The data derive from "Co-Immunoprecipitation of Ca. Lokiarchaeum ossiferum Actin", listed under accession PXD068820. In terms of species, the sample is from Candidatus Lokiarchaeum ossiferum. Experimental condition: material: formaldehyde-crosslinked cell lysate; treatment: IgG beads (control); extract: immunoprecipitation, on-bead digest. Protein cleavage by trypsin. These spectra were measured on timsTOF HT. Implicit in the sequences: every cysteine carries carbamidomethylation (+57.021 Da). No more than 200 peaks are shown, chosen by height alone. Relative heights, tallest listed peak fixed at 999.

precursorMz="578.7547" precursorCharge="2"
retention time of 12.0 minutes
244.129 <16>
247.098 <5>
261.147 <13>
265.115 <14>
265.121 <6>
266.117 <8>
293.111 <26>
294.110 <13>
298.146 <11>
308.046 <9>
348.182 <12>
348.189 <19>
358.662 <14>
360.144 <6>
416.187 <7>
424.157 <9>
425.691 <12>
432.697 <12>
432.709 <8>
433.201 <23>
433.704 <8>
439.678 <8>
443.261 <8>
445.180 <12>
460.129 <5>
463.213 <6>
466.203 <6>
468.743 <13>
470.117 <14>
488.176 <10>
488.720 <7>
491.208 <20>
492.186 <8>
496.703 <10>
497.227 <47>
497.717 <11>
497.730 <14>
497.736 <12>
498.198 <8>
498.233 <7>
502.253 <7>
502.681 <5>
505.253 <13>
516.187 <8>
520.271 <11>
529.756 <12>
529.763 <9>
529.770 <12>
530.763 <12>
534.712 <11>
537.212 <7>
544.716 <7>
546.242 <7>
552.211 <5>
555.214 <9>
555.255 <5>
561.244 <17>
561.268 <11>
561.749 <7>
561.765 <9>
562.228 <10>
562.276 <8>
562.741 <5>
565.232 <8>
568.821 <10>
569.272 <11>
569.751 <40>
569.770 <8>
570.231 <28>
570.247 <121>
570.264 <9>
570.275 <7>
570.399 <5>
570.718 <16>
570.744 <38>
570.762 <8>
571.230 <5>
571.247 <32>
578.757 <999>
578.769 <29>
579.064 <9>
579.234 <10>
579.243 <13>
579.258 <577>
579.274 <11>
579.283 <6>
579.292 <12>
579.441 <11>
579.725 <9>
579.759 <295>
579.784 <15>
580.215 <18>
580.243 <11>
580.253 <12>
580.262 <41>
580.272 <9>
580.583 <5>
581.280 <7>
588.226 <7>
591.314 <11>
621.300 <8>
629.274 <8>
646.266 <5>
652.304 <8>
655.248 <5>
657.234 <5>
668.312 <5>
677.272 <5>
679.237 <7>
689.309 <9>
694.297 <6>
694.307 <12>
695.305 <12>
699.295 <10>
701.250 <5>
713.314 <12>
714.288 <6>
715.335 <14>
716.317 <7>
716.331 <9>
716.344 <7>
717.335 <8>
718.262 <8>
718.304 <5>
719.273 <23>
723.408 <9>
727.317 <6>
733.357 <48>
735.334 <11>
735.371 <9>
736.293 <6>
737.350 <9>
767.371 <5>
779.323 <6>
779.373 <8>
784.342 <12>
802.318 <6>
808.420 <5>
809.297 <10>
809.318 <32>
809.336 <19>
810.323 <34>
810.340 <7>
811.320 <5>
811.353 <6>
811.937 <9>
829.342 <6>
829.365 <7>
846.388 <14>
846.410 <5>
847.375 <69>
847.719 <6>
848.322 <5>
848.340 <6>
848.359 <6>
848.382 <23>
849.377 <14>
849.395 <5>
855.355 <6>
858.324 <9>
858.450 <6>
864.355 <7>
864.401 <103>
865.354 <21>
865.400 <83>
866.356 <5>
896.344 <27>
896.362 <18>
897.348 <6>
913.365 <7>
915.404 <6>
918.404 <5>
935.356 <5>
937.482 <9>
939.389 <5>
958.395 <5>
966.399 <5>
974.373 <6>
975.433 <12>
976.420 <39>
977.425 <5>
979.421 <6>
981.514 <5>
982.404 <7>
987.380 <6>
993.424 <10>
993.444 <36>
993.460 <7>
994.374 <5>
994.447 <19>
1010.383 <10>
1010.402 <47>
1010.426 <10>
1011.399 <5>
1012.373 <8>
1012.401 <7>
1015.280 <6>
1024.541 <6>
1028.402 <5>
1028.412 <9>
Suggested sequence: YEMNRDSNK (confidence 0.99)
Theoretical neutral mass: 1155.4979 Da | Precursor mass error: -2.6 ppm | Share of listed intensity explained: 44% | Cleavages seen: 7 of 8 | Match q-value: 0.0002 | Species: Bos taurus | Residues whose order the peaks leave open: N4-R5
Identified fragments: 578.757: precursor^2+ | 570.247: precursor-NH3^2+ | 864.401: y7 | 865.400: y7 M+1 | 847.375: y7-NH3 | 733.357: y6 | 1010.402: b8 | 497.227: y8^2+ | 569.751: precursor-H2O^2+ | 976.420: y8-NH3 | 993.444: y8 | 809.318: b6 | 293.111: b2 | 348.189: y3 | 994.447: y8 M+1 | 896.362: b7 | 244.129: y2-NH3 | 265.115: a2 | 497.730: y8^2+ M+1 | 715.335: y6-H2O | 846.388: y7-H2O | 975.433: y8-H2O | 694.307: b5 | 496.703: b8-H2O^2+ | 424.157: b3 | 439.678: b7-H2O^2+ | 432.709: y7^2+ | 498.233: y8^2+ M+2 | 716.344: y6-H2O M+1 | 982.404: a8 | 488.720: y8-NH3^2+ | 463.213: y4 | 977.425: y8-NH3 M+1 | 677.272: b5-NH3 | 1011.399: b8 M+1